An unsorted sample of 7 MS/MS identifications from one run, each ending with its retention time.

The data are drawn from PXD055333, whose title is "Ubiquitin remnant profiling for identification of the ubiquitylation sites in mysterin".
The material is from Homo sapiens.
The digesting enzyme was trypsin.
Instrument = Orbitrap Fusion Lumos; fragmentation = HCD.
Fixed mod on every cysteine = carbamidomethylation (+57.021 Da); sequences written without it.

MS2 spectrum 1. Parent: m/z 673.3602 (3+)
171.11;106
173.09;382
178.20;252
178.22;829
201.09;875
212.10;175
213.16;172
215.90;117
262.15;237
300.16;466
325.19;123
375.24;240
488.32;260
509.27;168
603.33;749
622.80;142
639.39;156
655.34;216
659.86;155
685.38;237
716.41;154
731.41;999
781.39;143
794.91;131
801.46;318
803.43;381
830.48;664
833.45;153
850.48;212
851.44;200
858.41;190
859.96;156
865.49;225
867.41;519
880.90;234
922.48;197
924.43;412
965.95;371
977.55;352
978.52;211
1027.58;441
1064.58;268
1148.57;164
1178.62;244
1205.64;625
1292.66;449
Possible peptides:
  AEVIAK[GG]NNSFVNEIISR (confidence 0.99)
Explained peaks:
171.11;106 [?]
173.09;382 [a2]
178.20;252 [?]
178.22;829 [?]
201.09;875 [b2]
212.10;175 [?]
213.16;172 [VI internal]
215.90;117 [?]
262.15;237 [y2]
300.16;466 [b3]
325.19;123 [?]
375.24;240 [y3]
488.32;260 [y4]
509.27;168 [?]
603.33;749 [?]
622.80;142 [?]
639.39;156 [?]
655.34;216 [?]
659.86;155 [?]
685.38;237 [?]
716.41;154 [?]
731.41;999 [y6]
781.39;143 [?]
794.91;131 [y13-NH3^2]
801.46;318 [?]
803.43;381 [y13^2]
830.48;664 [y7]
833.45;153 [?]
850.48;212 [?]
851.44;200 [y14-NH3^2]
858.41;190 [?]
859.96;156 [y14^2]
865.49;225 [?]
867.41;519 [?]
880.90;234 [?]
922.48;197 [b16^2]
924.43;412 [?]
965.95;371 [?]
977.55;352 [y8]
978.52;211 [?]
1027.58;441 [?]
1064.58;268 [y9]
1148.57;164 [?]
1178.62;244 [y10]
1205.64;625 [?]
1292.66;449 [y11]
Eluted at 71.4 min

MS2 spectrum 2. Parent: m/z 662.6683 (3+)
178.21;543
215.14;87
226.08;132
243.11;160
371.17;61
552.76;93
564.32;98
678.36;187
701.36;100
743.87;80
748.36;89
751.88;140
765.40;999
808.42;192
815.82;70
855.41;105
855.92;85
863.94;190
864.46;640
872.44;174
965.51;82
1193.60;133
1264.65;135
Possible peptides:
  NQQITHANNTVSNFK[GG]R (confidence 0.99)
Explained peaks:
178.21;543 [?]
215.14;87 [IT internal]
226.08;132 [b2-NH3]
243.11;160 [b2]
371.17;61 [b3]
552.76;93 [b10-H2O^2]
564.32;98 [y3]
678.36;187 [y4]
701.36;100 [y11^2]
743.87;80 [?]
748.36;89 [?]
751.88;140 [y12^2]
765.40;999 [y5]
808.42;192 [y13^2]
815.82;70 [?]
855.41;105 [?]
855.92;85 [?]
863.94;190 [y14-NH3^2]
864.46;640 [y6]
872.44;174 [y14^2]
965.51;82 [y7]
1193.60;133 [y9]
1264.65;135 [y10]
Eluted at 41.7 min

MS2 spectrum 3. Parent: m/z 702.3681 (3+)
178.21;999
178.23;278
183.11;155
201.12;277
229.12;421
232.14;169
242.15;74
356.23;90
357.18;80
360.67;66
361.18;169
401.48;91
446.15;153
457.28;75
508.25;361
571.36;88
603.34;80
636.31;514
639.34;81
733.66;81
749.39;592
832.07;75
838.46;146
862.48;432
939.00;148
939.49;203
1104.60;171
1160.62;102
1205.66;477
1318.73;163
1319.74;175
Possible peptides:
  LDSDGADLLTK[GG]LLQFEGR (confidence 0.99)
Explained peaks:
178.21;999 [?]
178.23;278 [?]
183.11;155 [?]
201.12;277 [a2]
229.12;421 [b2]
232.14;169 [y2]
242.15;74 [LQ internal]
356.23;90 [K[GG]L internal]
357.18;80 [GADL internal]
360.67;66 [?]
361.18;169 [y3]
401.48;91 [?]
446.15;153 [?]
457.28;75 [LTK[GG] internal]
508.25;361 [y4]
571.36;88 [?]
603.34;80 [y9^2]
636.31;514 [y5]
639.34;81 [?]
733.66;81 [?]
749.39;592 [y6]
832.07;75 [?]
838.46;146 [?]
862.48;432 [y7]
939.00;148 [y16^2]
939.49;203 [?]
1104.60;171 [y8]
1160.62;102 [?]
1205.66;477 [y9]
1318.73;163 [y10]
1319.74;175 [y10 13C]
Eluted at 100.4 min

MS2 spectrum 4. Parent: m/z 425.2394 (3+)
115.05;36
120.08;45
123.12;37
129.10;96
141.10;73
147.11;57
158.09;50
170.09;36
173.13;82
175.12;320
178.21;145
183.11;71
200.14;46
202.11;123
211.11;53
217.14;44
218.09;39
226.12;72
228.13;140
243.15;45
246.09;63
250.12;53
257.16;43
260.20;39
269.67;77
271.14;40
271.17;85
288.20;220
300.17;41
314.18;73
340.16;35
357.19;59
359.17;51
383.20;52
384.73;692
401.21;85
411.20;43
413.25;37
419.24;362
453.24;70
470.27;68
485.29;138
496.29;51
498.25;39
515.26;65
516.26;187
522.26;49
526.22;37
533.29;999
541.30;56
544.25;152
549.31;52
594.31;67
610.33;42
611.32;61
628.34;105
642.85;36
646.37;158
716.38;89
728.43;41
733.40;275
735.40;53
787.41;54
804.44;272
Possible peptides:
  LNK[GG]ASINMLR (confidence 0.99)
Explained peaks:
115.05;36 [?]
120.08;45 [?]
123.12;37 [?]
129.10;96 [?]
141.10;73 [?]
147.11;57 [?]
158.09;50 [y1-NH3]
170.09;36 [?]
173.13;82 [?]
175.12;320 [y1]
178.21;145 [?]
183.11;71 [?]
200.14;46 [a2]
202.11;123 [?]
211.11;53 [b2-NH3]
217.14;44 [?]
218.09;39 [NM-CO internal]
226.12;72 [?]
228.13;140 [b2]
243.15;45 [?]
246.09;63 [NM internal]
250.12;53 [?]
257.16;43 [?]
260.20;39 [?]
269.67;77 [?]
271.14;40 [?]
271.17;85 [y2-NH3]
288.20;220 [y2]
300.17;41 [?]
314.18;73 [K[GG]A internal]
340.16;35 [?]
357.19;59 [NK[GG] internal]
359.17;51 [INM internal]
383.20;52 [K[GG]AS-H2O internal]
384.73;692 [?]
401.21;85 [K[GG]AS internal]
411.20;43 [?]
413.25;37 [?]
419.24;362 [y3]
453.24;70 [?]
470.27;68 [b3]
485.29;138 [?]
496.29;51 [?]
498.25;39 [?]
515.26;65 [NK[GG]AS internal]
516.26;187 [y4-NH3]
522.26;49 [?]
526.22;37 [?]
533.29;999 [y4]
541.30;56 [b4]
544.25;152 [?]
549.31;52 [?]
594.31;67 [?]
610.33;42 [b5-H2O]
611.32;61 [b5-NH3]
628.34;105 [b5]
642.85;36 [?]
646.37;158 [y5]
716.38;89 [y6-NH3]
728.43;41 [?]
733.40;275 [y6]
735.40;53 [?]
787.41;54 [y7-NH3]
804.44;272 [y7]
Eluted at 51.4 min

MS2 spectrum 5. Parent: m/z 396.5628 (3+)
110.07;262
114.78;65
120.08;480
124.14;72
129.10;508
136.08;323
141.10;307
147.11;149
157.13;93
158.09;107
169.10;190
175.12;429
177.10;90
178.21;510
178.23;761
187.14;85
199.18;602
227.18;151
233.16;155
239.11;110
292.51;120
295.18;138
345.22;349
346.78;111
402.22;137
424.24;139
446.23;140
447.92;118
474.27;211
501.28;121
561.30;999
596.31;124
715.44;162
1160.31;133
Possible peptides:
  LLASK[GG]SEGIR (confidence 0.99)
Explained peaks:
110.07;262 [?]
114.78;65 [?]
120.08;480 [?]
124.14;72 [?]
129.10;508 [?]
136.08;323 [?]
141.10;307 [?]
147.11;149 [?]
157.13;93 [?]
158.09;107 [y1-NH3]
169.10;190 [?]
175.12;429 [y1]
177.10;90 [?]
178.21;510 [?]
178.23;761 [?]
187.14;85 [?]
199.18;602 [a2]
227.18;151 [b2]
233.16;155 [?]
239.11;110 [?]
292.51;120 [?]
295.18;138 [?]
345.22;349 [y3]
346.78;111 [?]
402.22;137 [y6^2]
424.24;139 [?]
446.23;140 [?]
447.92;118 [?]
474.27;211 [y4]
501.28;121 [?]
561.30;999 [y5]
596.31;124 [?]
715.44;162 [?]
1160.31;133 [?]
Eluted at 41.0 min

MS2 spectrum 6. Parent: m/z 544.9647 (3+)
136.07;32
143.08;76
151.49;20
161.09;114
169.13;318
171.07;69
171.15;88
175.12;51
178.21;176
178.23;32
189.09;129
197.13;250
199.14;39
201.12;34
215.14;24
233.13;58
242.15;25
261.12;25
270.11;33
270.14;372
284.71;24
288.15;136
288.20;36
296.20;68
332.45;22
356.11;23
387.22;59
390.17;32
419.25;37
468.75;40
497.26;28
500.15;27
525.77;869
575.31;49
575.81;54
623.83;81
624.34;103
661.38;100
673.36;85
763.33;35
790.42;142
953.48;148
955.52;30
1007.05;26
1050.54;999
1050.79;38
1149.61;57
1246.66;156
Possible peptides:
  STVVPVPYEK[GG]MLR (confidence 0.99)
Explained peaks:
136.07;32 [immonium Y]
143.08;76 [?]
151.49;20 [?]
161.09;114 [a2]
169.13;318 [VP-CO internal]
171.07;69 [b2-H2O]
171.15;88 [VV-CO internal]
175.12;51 [y1]
178.21;176 [?]
178.23;32 [?]
189.09;129 [b2]
197.13;250 [VP internal]
199.14;39 [VV internal]
201.12;34 [TV internal]
215.14;24 [?]
233.13;58 [PY-CO internal]
242.15;25 [?]
261.12;25 [PY internal]
270.11;33 [?]
270.14;372 [b3-H2O]
284.71;24 [?]
288.15;136 [b3]
288.20;36 [y2]
296.20;68 [VVP internal]
332.45;22 [?]
356.11;23 [?]
387.22;59 [b4]
390.17;32 [PYE internal]
419.25;37 [y3]
468.75;40 [?]
497.26;28 [?]
500.15;27 [?]
525.77;869 [y7^2]
575.31;49 [y8^2]
575.81;54 [y8^2 13C]
623.83;81 [y9^2]
624.34;103 [y9^2 13C]
661.38;100 [y4]
673.36;85 [y10^2]
763.33;35 [?]
790.42;142 [y5]
953.48;148 [y6]
955.52;30 [?]
1007.05;26 [?]
1050.54;999 [y7]
1050.79;38 [?]
1149.61;57 [y8]
1246.66;156 [y9]
Eluted at 68.6 min

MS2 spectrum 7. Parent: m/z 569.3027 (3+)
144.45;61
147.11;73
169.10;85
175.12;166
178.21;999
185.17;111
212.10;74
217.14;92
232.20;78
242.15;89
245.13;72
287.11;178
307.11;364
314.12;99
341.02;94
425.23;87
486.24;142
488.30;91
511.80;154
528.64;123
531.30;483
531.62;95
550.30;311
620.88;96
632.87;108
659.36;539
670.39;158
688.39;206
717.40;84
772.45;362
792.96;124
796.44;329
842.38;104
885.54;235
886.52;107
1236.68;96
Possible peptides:
  [Gln->pyro-Glu]-QAMQK[GG]HLLQGWLR (confidence 0.99)
Explained peaks:
144.45;61 [?]
147.11;73 [?]
169.10;85 [?]
175.12;166 [y1]
178.21;999 [?]
185.17;111 [?]
212.10;74 [?]
217.14;92 [?]
232.20;78 [?]
242.15;89 [?]
245.13;72 [?]
287.11;178 [?]
307.11;364 [?]
314.12;99 [b3]
341.02;94 [?]
425.23;87 [?]
486.24;142 [?]
488.30;91 [?]
511.80;154 [y8^2]
528.64;123 [?]
531.30;483 [y4]
531.62;95 [?]
550.30;311 [?]
620.88;96 [?]
632.87;108 [y9^2]
659.36;539 [y5]
670.39;158 [?]
688.39;206 [y10-NH3^2]
717.40;84 [?]
772.45;362 [y6]
792.96;124 [?]
796.44;329 [?]
842.38;104 [?]
885.54;235 [y7]
886.52;107 [?]
1236.68;96 [?]
Eluted at 73.2 min